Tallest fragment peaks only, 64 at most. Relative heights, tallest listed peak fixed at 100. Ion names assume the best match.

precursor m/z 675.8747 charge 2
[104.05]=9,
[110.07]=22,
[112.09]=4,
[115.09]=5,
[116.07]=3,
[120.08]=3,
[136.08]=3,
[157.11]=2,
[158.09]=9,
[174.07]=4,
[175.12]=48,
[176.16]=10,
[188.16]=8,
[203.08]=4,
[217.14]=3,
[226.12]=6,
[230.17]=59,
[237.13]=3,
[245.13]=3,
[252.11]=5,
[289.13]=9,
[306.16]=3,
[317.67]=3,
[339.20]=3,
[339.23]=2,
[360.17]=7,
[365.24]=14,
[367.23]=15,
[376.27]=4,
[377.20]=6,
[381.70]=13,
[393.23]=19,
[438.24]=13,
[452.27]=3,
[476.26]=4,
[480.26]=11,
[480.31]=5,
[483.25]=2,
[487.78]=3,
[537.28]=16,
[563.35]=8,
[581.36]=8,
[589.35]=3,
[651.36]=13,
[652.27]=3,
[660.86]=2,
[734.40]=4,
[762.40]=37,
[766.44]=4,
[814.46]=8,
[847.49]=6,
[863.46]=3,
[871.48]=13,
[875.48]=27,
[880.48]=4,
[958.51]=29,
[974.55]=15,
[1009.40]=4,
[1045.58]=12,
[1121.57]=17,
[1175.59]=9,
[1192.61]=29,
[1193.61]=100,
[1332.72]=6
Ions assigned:
104.05,Imm-M
112.09,Imm-R-NH3
136.08,Imm-Y
157.11,y1-H2O
158.09,y1-NH3
175.12,y1
203.08,int(AM)
226.12,int(PQ)
230.17,cleaved tag
289.13,y2-NH3
306.16,y2
339.20,int(PQL)
360.17,y3-NH3
365.24,a1
377.20,y3
393.23,b1
452.27,a2
476.26,y4
480.26,b2
537.28,b3
589.35,y5
734.40,a5
762.40,b5
814.46,y7
847.49,a6
871.48,y8
875.48,b6
958.51,y9
974.55,b7
1045.58,b8
Candidate: [TMT6plex]-YSGPQLVAMR
Confidence: secure
Modified residues: a TMT 6/10/11-plex tag on the N-terminus | Chemical formula: C57[13C]4H100N15[15N]O16S | Mass error: +1.5 ppm | Explained intensity: 54% | Bonds covered: 8 of 9 | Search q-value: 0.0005 | Taxon: Nematostella vectensis | Order taken from the database: P4-Q5

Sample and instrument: In terms of species, the sample is from Nematostella vectensis. Conditions of this sample: material: decellularized mesoglea (extracellular matrix). Cleavage enzyme: trypsin. The spectra were recorded on Q Exactive.